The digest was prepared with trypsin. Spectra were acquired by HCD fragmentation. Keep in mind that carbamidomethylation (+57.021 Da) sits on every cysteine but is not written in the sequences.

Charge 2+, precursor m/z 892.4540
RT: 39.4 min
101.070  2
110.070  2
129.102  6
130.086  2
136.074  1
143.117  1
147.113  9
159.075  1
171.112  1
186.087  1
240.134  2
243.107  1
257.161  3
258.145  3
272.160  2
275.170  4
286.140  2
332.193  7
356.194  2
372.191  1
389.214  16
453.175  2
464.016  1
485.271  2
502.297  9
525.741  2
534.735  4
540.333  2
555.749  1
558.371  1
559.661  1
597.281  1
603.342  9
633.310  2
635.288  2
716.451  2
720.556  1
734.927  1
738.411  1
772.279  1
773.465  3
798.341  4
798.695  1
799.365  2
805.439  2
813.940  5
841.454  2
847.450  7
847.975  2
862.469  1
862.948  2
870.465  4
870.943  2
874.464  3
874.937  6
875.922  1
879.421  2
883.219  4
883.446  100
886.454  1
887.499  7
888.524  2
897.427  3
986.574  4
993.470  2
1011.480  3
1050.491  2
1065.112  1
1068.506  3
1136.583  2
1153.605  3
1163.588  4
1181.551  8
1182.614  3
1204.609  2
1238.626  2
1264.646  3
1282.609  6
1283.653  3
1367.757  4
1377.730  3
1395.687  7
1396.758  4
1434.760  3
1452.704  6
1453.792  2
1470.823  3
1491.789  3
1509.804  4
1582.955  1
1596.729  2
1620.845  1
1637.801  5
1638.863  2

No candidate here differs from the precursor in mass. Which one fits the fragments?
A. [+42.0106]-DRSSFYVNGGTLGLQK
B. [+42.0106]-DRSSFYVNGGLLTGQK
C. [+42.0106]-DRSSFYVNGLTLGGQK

Option: C; peptide: [+42.0106]-DRSSFYVNGLTLGGQK. In terms of matched b and y ions, the counts are 12 for A, 13 for B and 19 for C.

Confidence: 99%
Peak identities: immonium Q (101.070), y1-H2O (129.102), y1-NH3 (130.086), immonium Y (136.074), int. GL-CO (143.117), y1 (147.113), int. GL (171.112), int. GQ (186.087), int. GGQ (243.107), y2-H2O (257.161), y2-NH3 (258.145), int. GLT (272.160), y2 (275.170), y3 (332.193), int. LGGQ (356.194), y4-NH3 (372.191), y4 (389.214), y5-NH3 (485.271), y5 (502.297), b9-H2O^2 (525.741), b9^2 (534.735), y6 (603.342), b5 (635.288), y8 (773.465), b6 (798.341), y15^2 (813.940), y9-NH3 (870.465), parent-H2O^2 (883.446), y9 (887.499), b7 (897.427), y10 (986.574), b10 (1181.551), b11 (1282.609), b12 (1395.687), b13 (1452.704), b15 (1637.801)